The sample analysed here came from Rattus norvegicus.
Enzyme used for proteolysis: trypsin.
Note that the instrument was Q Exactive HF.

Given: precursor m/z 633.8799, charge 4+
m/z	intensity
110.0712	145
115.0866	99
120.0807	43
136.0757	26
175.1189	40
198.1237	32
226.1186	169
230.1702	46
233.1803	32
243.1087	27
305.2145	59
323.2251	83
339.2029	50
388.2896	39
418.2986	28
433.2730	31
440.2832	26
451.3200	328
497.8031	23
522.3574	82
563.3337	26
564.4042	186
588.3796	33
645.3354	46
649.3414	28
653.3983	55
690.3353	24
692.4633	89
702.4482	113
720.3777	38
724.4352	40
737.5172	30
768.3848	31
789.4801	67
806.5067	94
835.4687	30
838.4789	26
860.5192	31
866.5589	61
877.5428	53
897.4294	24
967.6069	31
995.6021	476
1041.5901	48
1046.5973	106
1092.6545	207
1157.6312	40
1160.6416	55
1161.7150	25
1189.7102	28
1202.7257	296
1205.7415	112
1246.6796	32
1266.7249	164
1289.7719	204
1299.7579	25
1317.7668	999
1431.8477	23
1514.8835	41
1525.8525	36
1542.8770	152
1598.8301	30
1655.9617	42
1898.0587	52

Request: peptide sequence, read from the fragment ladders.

The precursor appears at m/z 633.8799 with charge 4+; its neutral mass is 2531.490 Da.

y ladder, starting at 19.018 for water plus a proton, read from the C-terminus:
y1 451.3200: +432.3022 = K(+304.21)
y2 564.4042: +113.0842 = L/I
y(n) 692.4633: +128.0591 = a gap, perhaps Q, or A + G
y(n) 806.5067: +114.0434 = N
y(n) 877.5428: +71.0361 = A
End of the y ladder to MH+: 1654.95 = an unresolved gap

b ions, from the N-terminus, starting at a proton (1.007):
b1 737.5172: +736.5099 = K(+304.21) with the terminal +304.21
b2 866.5589: +129.0417 = E
b3 995.6021: +129.0432 = E
b4 1092.6545: +97.0524 = P
b5 1189.7102: +97.0557 = P
b6 1317.7668: +128.0566 = Q
b8 1542.8770: +225.1102 = a gap, perhaps P + Q
b9 1655.9617: +113.0847 = L/I
b(n) 1898.0587: +242.0970 = a gap, perhaps N + Q
MH+ - H2O - last b ion: 616.43 = an unresolved gap

Joining the ladders at b 1898.0587 and y 692.4633: 57.02 = G
Joining the ladders at b 1898.0587 and y 564.4042: 71.04 = A

So far the sequence reads (tmtpro)-K(tmtpro)EEPPQ(225.1102 Da)LANGALK(tmtpro), with masses in place of the unread parts. L stands for leucine or isoleucine, which have the same mass.

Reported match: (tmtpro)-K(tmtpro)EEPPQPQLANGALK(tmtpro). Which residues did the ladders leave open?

225.1102 Da is PQ, whose residues add up to 225.111.
Calculated mass 2531.489 Da; observed 2531.490 Da.

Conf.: 0.99
Peak labels: 1317.7668 is b6, 995.6021 is b3, 451.3200 is y1, 1092.6545 is b4, 1289.7719 is a6, 564.4042 is y2, 226.1186 is PQ internal, 1542.8770 is b8, 806.5067 is y5, 692.4633 is y4, 789.4801 is y5-17, 866.5589 is b2, 305.2145 is cleaved tag, 877.5428 is y6, 1898.0587 is b12, 339.2029 is PQL internal, 1041.5901 is b14(2+), 1655.9617 is b9, 1514.8835 is a8, 1525.8525 is b8-17, 198.1237 is PQ-28 internal, 967.6069 is a3, 860.5192 is y6-17, 737.5172 is b1, 1189.7102 is b5, 243.1087 is ANG internal, 1161.7150 is a5, 1299.7579 is b6-18